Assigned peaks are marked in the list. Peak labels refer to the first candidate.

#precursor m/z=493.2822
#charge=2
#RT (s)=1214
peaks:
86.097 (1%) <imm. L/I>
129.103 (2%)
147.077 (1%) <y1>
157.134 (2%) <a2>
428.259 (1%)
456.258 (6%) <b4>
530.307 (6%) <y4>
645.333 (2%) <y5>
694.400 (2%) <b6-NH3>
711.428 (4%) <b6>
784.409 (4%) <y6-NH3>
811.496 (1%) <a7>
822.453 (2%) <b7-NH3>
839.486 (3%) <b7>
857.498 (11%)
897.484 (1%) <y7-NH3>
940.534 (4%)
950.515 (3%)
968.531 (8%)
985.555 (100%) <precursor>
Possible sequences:
1. ALRDVRQQ - 99%
PTMs: none | Chemical formula: C40H72N16O13 | Monoisotopic mass: 984.5465 Da | Species: Homo sapiens | Precursor neutral mass: 984.550 Da | Stretches of unproven order: A1-R3, V5-R6

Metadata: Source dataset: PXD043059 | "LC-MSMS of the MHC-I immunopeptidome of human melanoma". The material is from Homo sapiens. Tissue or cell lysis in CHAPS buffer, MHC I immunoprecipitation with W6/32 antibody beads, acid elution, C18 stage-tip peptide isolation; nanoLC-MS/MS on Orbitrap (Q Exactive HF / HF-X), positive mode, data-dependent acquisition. Conditions of this sample: extract: MHC class I immunoprecipitated peptides. Enzyme field: none; sample not digested.